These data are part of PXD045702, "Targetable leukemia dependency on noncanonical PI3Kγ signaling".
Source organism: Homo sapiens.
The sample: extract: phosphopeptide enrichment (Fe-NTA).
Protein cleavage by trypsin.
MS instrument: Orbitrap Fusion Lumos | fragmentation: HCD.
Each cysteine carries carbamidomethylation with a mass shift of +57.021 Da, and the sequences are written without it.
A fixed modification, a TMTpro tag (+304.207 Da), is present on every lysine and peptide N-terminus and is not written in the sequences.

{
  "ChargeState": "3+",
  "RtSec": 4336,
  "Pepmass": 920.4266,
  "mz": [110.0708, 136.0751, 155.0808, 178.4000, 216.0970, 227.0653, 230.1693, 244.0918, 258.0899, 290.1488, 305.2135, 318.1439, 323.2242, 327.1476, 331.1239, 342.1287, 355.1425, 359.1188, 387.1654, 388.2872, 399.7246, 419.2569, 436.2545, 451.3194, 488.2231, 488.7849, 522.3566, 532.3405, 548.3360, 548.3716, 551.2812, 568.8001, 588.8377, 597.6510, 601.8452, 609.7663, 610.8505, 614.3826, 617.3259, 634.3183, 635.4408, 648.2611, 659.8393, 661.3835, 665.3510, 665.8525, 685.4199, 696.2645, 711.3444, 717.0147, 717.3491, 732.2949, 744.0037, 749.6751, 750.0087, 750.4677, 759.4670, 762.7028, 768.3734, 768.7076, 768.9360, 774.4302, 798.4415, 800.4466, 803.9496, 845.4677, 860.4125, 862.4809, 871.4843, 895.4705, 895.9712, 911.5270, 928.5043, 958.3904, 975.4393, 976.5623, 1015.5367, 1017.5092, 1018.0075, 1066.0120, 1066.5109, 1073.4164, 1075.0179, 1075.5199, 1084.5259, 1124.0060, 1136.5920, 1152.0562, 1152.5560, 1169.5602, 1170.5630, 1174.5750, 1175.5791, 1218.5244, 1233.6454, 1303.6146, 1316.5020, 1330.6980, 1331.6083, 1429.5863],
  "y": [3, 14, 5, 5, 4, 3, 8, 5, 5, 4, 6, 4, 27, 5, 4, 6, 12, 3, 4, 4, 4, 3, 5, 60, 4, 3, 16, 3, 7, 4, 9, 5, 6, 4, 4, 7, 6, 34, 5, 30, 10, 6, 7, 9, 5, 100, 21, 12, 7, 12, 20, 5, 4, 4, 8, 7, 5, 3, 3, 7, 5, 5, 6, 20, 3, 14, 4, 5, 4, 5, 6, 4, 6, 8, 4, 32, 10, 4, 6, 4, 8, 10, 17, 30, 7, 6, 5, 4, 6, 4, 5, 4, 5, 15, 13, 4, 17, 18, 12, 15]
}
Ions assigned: {"451.3194": "y1 +K", "522.3566": "y2 +A", "635.4408": "y3 +I", "750.4677": "y4 +D", "976.5623": "y6 +PE", "488.7849": "y6++", "1136.5920": "y7 +C", "568.8001": "y7++", "1233.6454": "y8 +P", "617.3259": "y8++", "1330.6980": "y9 +P", "665.8525": "y9++", "436.2545": "b1 +M", "551.2812": "b2 +D", "732.2949": "b3 +T(+79.97)", "958.3904": "b5 +PE", "1073.4164": "b6 +D", "1316.5020": "b8 +QD", "1429.5863": "b9 +L", "862.4809": "y5-NH3", "634.3183": "b3-H3PO4", "860.4125": "b5-H3PO4", "975.4393": "b6-H3PO4", "1218.5244": "b8-H3PO4", "1331.6083": "b9-H3PO4", "216.0970": "int(DQ-CO)", "244.0918": "int(DQ)", "258.0899": "int(PC)", "342.1287": "int(PED)", "355.1425": "int(PPC)", "359.1188": "int(DQD)", "696.2645": "int(PPCPED)", "305.2135": "cleaved tag"}
Peptide call: MDT(+79.97)PEDQDLPPCPEDIAK
Confidence: fairly confident
Close rivals: none close
Modified residues: phosphorylation on T3; Calculated mass: 2758.2728 Da; Matched intensity: 48%; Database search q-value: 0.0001; Observed mass: 2758.258 Da